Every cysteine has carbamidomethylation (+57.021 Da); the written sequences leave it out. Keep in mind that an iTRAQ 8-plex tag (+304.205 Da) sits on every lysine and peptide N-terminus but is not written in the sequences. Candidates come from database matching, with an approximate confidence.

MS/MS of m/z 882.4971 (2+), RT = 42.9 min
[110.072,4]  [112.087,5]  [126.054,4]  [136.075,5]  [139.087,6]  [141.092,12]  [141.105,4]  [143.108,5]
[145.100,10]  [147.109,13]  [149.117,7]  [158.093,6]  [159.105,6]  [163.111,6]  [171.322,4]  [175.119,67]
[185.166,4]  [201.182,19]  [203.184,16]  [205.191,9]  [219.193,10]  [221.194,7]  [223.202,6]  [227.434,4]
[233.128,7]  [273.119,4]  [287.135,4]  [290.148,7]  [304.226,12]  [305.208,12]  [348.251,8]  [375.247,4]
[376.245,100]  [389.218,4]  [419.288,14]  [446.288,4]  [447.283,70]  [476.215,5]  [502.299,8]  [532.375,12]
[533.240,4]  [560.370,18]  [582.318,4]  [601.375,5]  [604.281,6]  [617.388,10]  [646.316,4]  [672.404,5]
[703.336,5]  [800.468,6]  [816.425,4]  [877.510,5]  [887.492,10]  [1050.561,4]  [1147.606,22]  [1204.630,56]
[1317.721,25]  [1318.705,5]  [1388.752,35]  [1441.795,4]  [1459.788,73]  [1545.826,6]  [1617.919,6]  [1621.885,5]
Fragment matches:
* 175.12 = y1
* 290.15 = y2
* 389.22 = y3
* 502.30 = y4
* 601.38 = y5
* 672.40 = y6
* 800.47 = y7
* 887.49 = y8
* 1050.56 = y9
* 1147.61 = y10
* 1204.63 = y11
* 1317.72 = y12
* 1388.75 = y13
* 376.25 = b1
* 447.28 = b2
* 560.37 = b3
* 617.39 = b4
* 877.51 = b6
* 158.09 = y1-NH3
* 273.12 = y2-NH3
* 348.25 = a1
* 419.29 = a2
* 532.38 = a3
* 287.14 = int SQA
* 476.22 = int PYSQ
* 646.32 = int PYSQAV
* 112.09 = imm R-NH3
* 136.08 = imm Y
Peptide candidates:
#1 AAIGPYSQAVLVDR	0.99
Chemical formula: C72[13C]7H130N21[15N]O23
Theoretical neutral mass: 1762.9884 Da
Mass error: -5.0 ppm
Matched intensity: 63%
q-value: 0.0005
Precursor neutral mass: 1762.980 Da
Peptide ends: one end was not made by the enzyme
Residues the ladder does not order: none

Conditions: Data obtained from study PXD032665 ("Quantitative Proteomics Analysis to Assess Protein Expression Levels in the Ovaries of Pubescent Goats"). The analysed material came from Capra hircus. Experimental condition: strain: Anhui white goat; material: ovary; itraq mix: prepubertal and pubertal ovaries. Digestion: trypsin. Spectra were acquired on Q Exactive HF.